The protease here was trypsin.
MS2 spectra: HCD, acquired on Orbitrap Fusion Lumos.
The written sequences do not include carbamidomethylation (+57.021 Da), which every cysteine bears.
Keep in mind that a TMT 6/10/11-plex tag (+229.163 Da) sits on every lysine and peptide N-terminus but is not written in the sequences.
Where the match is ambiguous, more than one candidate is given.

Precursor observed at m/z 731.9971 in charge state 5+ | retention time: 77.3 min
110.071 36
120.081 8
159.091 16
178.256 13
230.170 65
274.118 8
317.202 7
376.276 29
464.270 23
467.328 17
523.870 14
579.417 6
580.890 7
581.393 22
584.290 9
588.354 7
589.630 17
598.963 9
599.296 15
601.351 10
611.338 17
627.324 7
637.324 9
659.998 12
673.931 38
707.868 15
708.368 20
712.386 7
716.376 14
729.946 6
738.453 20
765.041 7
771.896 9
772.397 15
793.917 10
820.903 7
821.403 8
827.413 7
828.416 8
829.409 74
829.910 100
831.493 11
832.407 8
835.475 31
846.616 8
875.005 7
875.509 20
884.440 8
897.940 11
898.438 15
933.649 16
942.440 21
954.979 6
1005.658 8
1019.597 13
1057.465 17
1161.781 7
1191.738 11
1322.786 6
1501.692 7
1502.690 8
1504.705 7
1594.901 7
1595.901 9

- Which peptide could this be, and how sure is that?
  SFFTDDDKQDHLSWEWNLSIKK (confidence 0.99)

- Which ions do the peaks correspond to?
  376.276: y1
846.616: y3
933.649: y4
467.328: y4^2
523.870: y5^2
580.890: y6^2
673.931: y7^2
738.453: y8^2
831.493: y9^2
875.005: y10^2
317.202: b1
464.270: b2
611.338: b3
712.386: b4
827.413: b5
942.440: b6
1057.465: b7
707.868: b8^2
771.896: b9^2
829.409: b10^2
897.940: b11^2
598.963: b11^3
729.946: y8-17^2
274.118: internal-SW
601.351: internal-DKQ
716.376: internal-DDKQ
110.071: imm(H)
120.081: imm(F)
159.091: imm(W)
230.170: tag ion
599.296: b11^3 13C
708.368: b8^2 13C
772.397: b9^2 13C
829.910: b10^2 13C
898.438: b11^2 13C